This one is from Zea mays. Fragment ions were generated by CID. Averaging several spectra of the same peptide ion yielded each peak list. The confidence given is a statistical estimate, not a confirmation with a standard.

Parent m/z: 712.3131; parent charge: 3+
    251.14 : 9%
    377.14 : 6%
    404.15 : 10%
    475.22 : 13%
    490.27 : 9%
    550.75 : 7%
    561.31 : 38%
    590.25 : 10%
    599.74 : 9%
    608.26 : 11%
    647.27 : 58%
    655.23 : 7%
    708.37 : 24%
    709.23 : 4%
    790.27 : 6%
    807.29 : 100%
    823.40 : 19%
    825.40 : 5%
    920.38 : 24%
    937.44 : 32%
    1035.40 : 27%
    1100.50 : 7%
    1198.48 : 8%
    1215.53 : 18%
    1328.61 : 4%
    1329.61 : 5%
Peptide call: HLPAAAFDNYDIC[+57.0215]GDANDR (99%)
Modified residues: carbamidomethylation on C13; Calculated monoisotopic mass: 2133.9174 Da; Share of listed intensity explained: 91%; Order not fixed by the main ion series: H1-A5, A16-R19
Peak identities: internal FDN 377.14, y7²⁺ 404.15, y4 475.22, b5 490.27, b10²⁺ 550.75, b6 561.31, y5 590.25, b11²⁺ 608.26, y6 647.27, b7 708.37, y7-NH3 790.27, y7 807.29, b8 823.40, y8 920.38, b9 937.44, y9 1035.40, b10 1100.50, b11 1215.53, b12 1328.61, b12 isotope 1329.61